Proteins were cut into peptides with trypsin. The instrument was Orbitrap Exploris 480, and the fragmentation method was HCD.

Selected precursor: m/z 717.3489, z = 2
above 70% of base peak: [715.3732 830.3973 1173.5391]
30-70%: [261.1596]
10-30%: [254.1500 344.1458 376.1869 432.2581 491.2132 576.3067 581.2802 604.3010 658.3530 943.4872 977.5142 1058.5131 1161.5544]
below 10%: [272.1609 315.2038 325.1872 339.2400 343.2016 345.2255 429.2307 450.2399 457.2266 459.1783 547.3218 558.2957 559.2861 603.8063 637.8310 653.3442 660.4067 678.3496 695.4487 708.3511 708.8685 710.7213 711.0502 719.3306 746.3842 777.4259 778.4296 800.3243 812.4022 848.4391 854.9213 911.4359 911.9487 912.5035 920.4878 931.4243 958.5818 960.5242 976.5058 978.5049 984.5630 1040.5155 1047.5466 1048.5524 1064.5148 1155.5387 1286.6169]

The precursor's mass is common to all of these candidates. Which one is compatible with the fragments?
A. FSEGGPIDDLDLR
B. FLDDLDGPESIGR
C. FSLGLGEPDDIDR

FLDDLDGPESIGR, listed as B. b and y ions matched: 1 for A, 14 for B and 1 for C.

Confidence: firm, 99%
What each peak is: 261.1596: b2, 344.1458: internal LDD, 345.2255: y3, 376.1869: b3, 432.2581: y4, 457.2266: internal LDDL, 491.2132: b4, 576.3067: a5, 604.3010: b5, 658.3530: y6, 708.3511: precursor-H2O²⁺, 715.3732: y7, 719.3306: b6, 830.3973: y8, 943.4872: y9, 1058.5131: y10, 1155.5387: y11-H2O, 1173.5391: y11, 1286.6169: y12